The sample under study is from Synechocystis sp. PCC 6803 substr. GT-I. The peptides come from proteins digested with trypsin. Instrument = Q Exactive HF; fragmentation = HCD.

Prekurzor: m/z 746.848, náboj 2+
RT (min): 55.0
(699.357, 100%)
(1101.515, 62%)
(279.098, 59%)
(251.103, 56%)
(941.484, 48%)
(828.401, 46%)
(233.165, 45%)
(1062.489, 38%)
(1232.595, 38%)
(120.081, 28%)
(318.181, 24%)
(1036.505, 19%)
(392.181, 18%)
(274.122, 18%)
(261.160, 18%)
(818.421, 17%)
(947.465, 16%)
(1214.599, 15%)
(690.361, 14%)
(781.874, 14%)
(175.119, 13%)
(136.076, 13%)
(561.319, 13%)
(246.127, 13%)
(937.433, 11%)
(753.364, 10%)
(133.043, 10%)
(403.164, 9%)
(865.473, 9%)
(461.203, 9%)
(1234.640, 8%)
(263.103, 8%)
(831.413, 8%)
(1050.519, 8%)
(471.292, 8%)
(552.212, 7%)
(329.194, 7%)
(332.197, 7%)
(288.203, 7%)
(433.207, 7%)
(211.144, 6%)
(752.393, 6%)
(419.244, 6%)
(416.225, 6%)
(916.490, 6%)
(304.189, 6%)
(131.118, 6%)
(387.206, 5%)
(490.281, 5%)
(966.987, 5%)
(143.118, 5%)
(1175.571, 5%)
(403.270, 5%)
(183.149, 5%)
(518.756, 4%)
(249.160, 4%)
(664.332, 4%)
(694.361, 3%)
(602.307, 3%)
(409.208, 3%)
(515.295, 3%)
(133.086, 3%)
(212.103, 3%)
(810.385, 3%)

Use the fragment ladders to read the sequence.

Precursor record: m/z 746.848 | charge 2+ | neutral mass 1491.681 Da.

y ladder as read from the C-terminus, with water plus a proton (19.018) as the base:
y1 175.119: +156.101 = R
y3 329.194: +154.075 = possibly G + P (order not shown)
y4 416.225: +87.031 = S
y5 602.307: +186.082 = W
y6 699.357: +97.050 = P
y7 828.401: +129.044 = E
y8 941.484: +113.083 = L/I
y9 1101.515: +160.031 = C(+57.02)
y10 1214.599: +113.084 = L/I
Beyond the last y ion, up to the whole peptide (MH+): 278.09 = possibly D + Y, or F + M, or M + M(+15.99) (order not shown)

b ions: N-terminus first, starting mass one proton (1.007):
b2 279.098: +278.091 = possibly D + Y, or F + M, or M + M(+15.99) (order not shown)
b3 392.181: +113.083 = L/I
b4 552.212: +160.031 = C(+57.02)

Combined: [gap 278.091]LC[Carbamidomethyl]LEPWS[gap 154.075]R. These steps give only the mass of each gap. Mass does not tell L from I, so L stands for either.

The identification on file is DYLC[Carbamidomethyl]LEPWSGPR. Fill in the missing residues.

The gap of 278.091 is DY, calculated 278.090.
The gap of 154.075 is GP, calculated 154.074.
Total: 1491.682 Da calculated, 1491.681 Da from the precursor.

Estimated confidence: 0.99
Fragment matches: 175.12 y1+ | 329.19 y3+ | 416.23 y4+ | 602.31 y5+ | 699.36 y6+ | 828.40 y7+ | 941.48 y8+ | 1101.52 y9+ | 1214.60 y10+ | 279.10 b2+ | 392.18 b3+ | 552.21 b4+ | 810.39 y7-H2O+ | 251.10 a2+ | 246.13 int LC[Carbamidomethyl]-CO | 274.12 int LC[Carbamidomethyl] | 387.21 int LC[Carbamidomethyl]L | 403.16 int C[Carbamidomethyl]LE | 133.04 imm. C(cam) | 136.08 imm. Y
Probably co-isolated: LFGLDEQEAAMLR/2 at m/z 746.88, with 261.16 b2+ | 288.20 y2+ | 318.18 b3+ | 419.24 y3+ | 490.28 y4+ | 561.32 y5+ | 690.36 y6+ | 818.42 y7+ | 947.47 y8+ | 1062.49 y9+ | 1175.57 y10+ | 1232.60 y11+